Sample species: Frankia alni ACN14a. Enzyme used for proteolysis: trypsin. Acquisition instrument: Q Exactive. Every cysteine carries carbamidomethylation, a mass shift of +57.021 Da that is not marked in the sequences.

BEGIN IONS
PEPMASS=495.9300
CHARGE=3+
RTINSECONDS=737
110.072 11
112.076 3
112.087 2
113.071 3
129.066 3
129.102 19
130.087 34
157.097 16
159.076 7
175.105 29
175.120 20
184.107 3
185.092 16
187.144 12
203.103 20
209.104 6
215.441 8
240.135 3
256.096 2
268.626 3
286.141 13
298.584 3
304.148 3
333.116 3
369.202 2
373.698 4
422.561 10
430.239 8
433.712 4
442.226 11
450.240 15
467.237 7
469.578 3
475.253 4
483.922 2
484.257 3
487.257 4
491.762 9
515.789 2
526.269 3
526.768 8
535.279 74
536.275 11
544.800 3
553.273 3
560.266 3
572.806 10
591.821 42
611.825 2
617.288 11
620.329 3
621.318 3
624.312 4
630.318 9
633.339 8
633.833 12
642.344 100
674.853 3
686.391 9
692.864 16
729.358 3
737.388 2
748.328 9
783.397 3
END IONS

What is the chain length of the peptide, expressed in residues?
The peptide has 13 residues.

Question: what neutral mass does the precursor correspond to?
With 1.00728 as the proton mass, (m/z − 1.00728) × 3 = 1484.768 Da.

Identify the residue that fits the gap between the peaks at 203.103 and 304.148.
Observed difference: 101.045. Matching residue: threonine (T). Residue mass: 101.048.

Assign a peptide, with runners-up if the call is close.
* TTTLSVHTGRQER - 99%

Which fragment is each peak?
175.120: y1
373.698: y6^2
442.226: y7^2
491.762: y8^2
535.279: y9^2
642.344: y11^2
692.864: y12^2
203.103: b2
304.148: b3
591.821: b11^2
729.358: y6-NH3
433.712: y7-NH3^2
526.269: y9-H2O^2
526.768: y9-NH3^2
633.339: y11-H2O^2
633.833: y11-NH3^2
185.092: b2-H2O
286.141: b3-H2O
175.105: a2
159.076: int(TG)
110.072: Imm-H
112.087: Imm-R-NH3

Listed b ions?
b2, b3 and b11.

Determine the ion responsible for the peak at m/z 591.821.
The peak at m/z 591.821 comes from b11^2, that is, the first 11 residues (TTTLSVHTGRQ), charge 2+.